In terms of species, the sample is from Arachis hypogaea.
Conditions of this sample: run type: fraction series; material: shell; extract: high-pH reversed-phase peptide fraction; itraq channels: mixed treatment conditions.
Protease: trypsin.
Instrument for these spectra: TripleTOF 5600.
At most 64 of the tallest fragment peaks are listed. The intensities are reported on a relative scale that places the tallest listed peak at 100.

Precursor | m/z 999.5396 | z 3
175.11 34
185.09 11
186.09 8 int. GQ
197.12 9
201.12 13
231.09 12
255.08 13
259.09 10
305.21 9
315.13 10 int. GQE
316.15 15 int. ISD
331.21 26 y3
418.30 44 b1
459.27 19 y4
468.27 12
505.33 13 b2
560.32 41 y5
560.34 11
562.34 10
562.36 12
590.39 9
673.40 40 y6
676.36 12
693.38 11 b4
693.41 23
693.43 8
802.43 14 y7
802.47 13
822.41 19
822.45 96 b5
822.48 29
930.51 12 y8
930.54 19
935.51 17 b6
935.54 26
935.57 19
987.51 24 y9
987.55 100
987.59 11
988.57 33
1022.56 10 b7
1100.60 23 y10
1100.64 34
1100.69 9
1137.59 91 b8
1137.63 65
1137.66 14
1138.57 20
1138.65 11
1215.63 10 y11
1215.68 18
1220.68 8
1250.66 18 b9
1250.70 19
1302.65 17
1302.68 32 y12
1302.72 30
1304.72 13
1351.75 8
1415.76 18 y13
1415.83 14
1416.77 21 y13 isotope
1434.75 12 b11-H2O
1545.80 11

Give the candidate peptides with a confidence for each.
{"[iTRAQ8plex]-LSGMEISDLTTELSDLGQEITQGVR": 0.99}

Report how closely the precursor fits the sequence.
The error is +21.5 ppm, given a calculated m/z of 999.5182.

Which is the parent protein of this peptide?
Transmembrane protein (Ahy_A10g048698, A0A445B5N0), residues 141 to 165; the same sequence is also encoded elsewhere (other genes: 1).

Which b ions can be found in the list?
b1, b2, b4, b5, b6, b7, b8 and b9.

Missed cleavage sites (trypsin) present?
No missed sites.